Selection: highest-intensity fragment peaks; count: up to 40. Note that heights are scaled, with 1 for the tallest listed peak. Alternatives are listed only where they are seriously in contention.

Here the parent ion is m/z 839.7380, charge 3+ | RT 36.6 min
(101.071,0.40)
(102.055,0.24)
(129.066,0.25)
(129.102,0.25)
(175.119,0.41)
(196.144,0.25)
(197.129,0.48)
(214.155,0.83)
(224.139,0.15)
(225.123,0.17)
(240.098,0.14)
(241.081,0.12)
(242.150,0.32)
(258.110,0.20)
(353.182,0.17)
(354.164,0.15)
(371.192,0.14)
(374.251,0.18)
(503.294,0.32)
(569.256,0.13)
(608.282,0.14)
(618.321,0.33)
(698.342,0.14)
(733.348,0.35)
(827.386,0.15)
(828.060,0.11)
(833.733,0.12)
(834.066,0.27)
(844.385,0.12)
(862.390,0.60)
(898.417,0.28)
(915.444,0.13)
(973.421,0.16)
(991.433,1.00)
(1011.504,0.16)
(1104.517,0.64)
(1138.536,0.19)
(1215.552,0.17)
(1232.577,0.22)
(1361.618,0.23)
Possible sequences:
1. QIESEKEALQEQLEEDDEAKR: 99%
Theoretical neutral mass: 2516.1878 Da; Matched intensity: 86%; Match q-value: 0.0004
Peak annotations:
* 175.119 = y1
* 374.251 = y3
* 503.294 = y4
* 618.321 = y5
* 733.348 = y6
* 862.390 = y7
* 991.433 = y8
* 1104.517 = y9
* 1232.577 = y10
* 1361.618 = y11
* 1138.536 = y19^2
* 242.150 = b2
* 371.192 = b3
* 915.444 = b8
* 844.385 = y7-H2O
* 973.421 = y8-H2O
* 1215.552 = y10-NH3
* 608.282 = y10-NH3^2
* 224.139 = b2-H2O
* 225.123 = b2-NH3
* 353.182 = b3-H2O
* 354.164 = b3-NH3
* 569.256 = b5-H2O
* 698.342 = b6-NH3
* 827.386 = b7-NH3
* 898.417 = b8-NH3
* 1011.504 = b9-NH3
* 101.071 = a1
* 214.155 = a2
* 833.733 = p-H2O^3
* 834.066 = p-NH3^3
* 240.098 = int. QE-H2O
* 258.110 = int. QE
* 102.055 = imm(E)

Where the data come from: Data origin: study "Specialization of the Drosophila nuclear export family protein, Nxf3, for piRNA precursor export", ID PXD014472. Organism of origin: Drosophila melanogaster. Sample details: strain: w1118; material: ovary; genotype: wild type (control); time: 3-5 days old; treatment: Nxf3 immunoprecipitation; extract: anti-Nxf3 immunoprecipitate, on-bead trypsin digest. Proteolysis: trypsin. For these measurements the instrument was Q Exactive HF and fragmentation was done by HCD.